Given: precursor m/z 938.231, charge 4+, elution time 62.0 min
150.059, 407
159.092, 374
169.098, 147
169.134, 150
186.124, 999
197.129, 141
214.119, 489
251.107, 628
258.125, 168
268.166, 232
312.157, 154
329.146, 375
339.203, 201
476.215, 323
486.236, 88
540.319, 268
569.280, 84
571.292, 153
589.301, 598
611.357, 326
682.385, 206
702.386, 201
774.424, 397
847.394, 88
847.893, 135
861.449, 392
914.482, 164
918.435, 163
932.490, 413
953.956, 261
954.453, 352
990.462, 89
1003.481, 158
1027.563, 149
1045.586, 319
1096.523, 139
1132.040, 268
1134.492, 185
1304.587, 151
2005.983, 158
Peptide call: NVDFLIAEYFEHVEEAVWAVETLIASGKPVAATM
Probability correct: 90%
Intensity explained: 83%; Source protein: Betaine--homocysteine S-methyltransferase 1 (BHMT, Q93088); Observed mass: 3748.895 Da
What each peak is:
150.059,y1
159.092,immonium W
169.134,internal PV-CO
186.124,a2
197.129,internal PV
214.119,b2
251.107,y2
258.125,internal WA
268.166,internal PVA
329.146,b3
339.203,internal PVAA
476.215,b4
486.236,internal EAVW
571.292,b5-H2O
589.301,b5
702.386,b6
774.424,y8
861.449,y9
914.482,y10-H2O
918.435,b15++
932.490,y10
953.956,b16++
954.453,b16++ isotope
1003.481,b17++
1027.563,y11-H2O
1045.586,y11
1096.523,b18++
1132.040,b19++
2005.983,b17

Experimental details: The origin of the sample is Homo sapiens. Peptides were fragmented with HCD.